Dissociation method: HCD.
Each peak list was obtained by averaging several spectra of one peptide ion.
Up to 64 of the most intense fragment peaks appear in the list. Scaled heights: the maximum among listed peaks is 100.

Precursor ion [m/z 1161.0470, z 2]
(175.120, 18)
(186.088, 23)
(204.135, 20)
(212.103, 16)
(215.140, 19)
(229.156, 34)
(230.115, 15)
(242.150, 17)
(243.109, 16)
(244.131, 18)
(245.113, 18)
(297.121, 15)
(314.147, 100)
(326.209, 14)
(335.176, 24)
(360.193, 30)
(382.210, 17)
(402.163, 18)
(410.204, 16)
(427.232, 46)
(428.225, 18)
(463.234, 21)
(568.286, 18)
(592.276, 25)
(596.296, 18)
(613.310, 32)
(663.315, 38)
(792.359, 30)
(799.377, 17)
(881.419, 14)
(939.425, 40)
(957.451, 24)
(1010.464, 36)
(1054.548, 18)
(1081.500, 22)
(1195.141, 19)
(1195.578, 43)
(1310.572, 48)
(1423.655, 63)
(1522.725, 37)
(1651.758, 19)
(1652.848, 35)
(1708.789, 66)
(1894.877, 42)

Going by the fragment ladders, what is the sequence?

The precursor ion (m/z 1161.0470, charge 2+) has a neutral mass of 2320.079 Da.

The y ladder begins at 19.018 (water plus a proton) and is read from the C-terminus:
y2 204.135: +185.117 = tentatively G + K, order unknown
y3 335.176: +131.041 = M
y4 463.234: +128.058 = Q
y5 592.276: +129.042 = E
y6 663.315: +71.039 = A
y7 792.359: +129.044 = E
y8 939.425: +147.066 = F
y9 1010.464: +71.039 = A
y10 1081.500: +71.036 = A
y12 1310.572: +229.072 = tentatively D + N, order unknown
y13 1423.655: +113.083 = L/I
y14 1522.725: +99.070 = V
y15 1651.758: +129.033 = E
y16 1708.789: +57.031 = G
y17 1894.877: +186.088 = W
Between the last y ion and the whole peptide (MH+): 426.21 = an open gap

b series (read from the N-terminus; start 1.007, a proton):
b2 186.088: +185.081 = tentatively A + N, or G + Q, order unknown
b3 314.147: +128.059 = Q
b4 427.232: +113.085 = L/I
b5 613.310: +186.078 = W
b ion 799.377: +186.067 = tentatively W, or A + D, or E + G, order unknown

These steps get as far as <185.081>QLWGEVL<229.072>AAFEAEQM<185.117>, leaving the gaps open. L = Leu or Ile.

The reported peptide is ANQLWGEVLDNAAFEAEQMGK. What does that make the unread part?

Gap 185.081 -> AN (185.080)
Gap 229.072 -> DN (229.070)
Gap 185.117 -> GK (185.116)
Total: 2320.079 Da calculated, 2320.079 Da from the precursor.

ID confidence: very strong, 99%
Matched peaks:
b2 186.09
y2 204.14
internal QL 242.15
internal NQ 243.11
b3-NH3 297.12
b3 314.15
y3 335.18
b4-NH3 410.20
b4 427.23
internal QLW 428.23
y4 463.23
y5 592.28
b5 613.31
y6 663.32
y7 792.36
b7 799.38
b8-NH3 881.42
y8 939.43
y9 1010.46
y10 1081.50
y12 1310.57
y13 1423.66
y14 1522.73
y15 1651.76
y16 1708.79
y17 1894.88